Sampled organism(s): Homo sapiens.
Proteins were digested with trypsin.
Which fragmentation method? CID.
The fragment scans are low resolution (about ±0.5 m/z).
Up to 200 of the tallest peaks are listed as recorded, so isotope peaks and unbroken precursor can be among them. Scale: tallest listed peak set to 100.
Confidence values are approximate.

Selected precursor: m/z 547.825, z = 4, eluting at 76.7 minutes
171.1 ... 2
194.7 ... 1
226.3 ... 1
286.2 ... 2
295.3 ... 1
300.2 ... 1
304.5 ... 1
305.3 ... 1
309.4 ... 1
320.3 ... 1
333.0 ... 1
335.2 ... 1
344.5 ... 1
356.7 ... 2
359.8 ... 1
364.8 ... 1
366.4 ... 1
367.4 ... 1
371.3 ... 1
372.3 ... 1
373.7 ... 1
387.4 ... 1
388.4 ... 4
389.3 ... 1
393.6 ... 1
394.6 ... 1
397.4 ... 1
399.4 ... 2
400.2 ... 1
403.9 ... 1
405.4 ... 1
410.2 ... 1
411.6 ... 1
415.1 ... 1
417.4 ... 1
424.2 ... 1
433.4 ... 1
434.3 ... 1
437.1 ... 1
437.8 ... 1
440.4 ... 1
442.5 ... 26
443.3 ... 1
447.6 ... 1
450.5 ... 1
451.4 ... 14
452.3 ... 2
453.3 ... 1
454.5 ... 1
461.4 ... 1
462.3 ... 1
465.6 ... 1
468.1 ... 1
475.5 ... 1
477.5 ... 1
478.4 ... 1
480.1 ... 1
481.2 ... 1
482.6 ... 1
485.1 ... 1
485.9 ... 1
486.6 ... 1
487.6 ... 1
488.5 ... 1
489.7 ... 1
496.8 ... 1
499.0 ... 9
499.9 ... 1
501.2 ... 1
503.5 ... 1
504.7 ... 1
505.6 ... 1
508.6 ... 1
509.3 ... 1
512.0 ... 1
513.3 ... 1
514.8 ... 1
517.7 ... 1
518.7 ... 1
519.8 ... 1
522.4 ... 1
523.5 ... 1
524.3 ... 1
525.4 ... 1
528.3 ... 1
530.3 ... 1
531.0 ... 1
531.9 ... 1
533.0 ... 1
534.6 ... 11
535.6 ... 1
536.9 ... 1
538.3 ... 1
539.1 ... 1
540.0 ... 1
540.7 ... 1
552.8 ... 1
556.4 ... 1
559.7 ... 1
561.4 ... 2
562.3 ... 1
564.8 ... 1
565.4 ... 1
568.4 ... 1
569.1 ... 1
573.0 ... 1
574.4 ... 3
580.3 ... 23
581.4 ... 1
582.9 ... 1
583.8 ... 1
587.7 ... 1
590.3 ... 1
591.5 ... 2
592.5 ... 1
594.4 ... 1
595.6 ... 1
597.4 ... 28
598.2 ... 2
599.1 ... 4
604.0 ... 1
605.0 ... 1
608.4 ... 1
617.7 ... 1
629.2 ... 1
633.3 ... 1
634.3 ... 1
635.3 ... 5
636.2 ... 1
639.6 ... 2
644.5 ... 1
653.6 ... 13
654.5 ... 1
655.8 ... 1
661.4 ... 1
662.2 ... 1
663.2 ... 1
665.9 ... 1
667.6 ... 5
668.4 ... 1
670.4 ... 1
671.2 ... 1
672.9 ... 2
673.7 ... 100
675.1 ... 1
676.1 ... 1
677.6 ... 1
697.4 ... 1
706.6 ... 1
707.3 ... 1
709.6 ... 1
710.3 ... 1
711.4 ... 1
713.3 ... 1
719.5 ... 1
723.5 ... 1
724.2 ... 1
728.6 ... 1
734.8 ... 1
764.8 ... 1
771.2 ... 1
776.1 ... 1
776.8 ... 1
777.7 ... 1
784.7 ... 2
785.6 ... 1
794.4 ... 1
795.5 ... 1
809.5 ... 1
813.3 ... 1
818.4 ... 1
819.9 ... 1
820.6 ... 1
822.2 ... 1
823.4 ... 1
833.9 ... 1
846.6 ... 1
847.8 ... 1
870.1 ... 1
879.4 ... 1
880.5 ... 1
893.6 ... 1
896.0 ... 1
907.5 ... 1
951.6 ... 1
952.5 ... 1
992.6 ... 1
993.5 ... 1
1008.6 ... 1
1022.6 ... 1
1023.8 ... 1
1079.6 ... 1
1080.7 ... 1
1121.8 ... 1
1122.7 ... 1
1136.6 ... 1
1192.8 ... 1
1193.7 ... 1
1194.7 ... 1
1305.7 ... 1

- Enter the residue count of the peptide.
  Residue count: 14.

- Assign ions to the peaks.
  y1 (451.4) | y2^2 (442.5) | y3^2 (499.0) | y4^2 (534.6) | y5^2 (599.1) | y11^3 (635.3) | y12^3 (673.7) | b12^2 (653.6) | b13^3 (580.3) | y12-H2O^3 (667.6) | y1 iso1 (452.3)

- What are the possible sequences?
  1) AVDIPHMDIEALK[TMTpro]K[TMTpro] [0.99]

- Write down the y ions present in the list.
  y1, y2, y3, y4, y5, y11 and y12.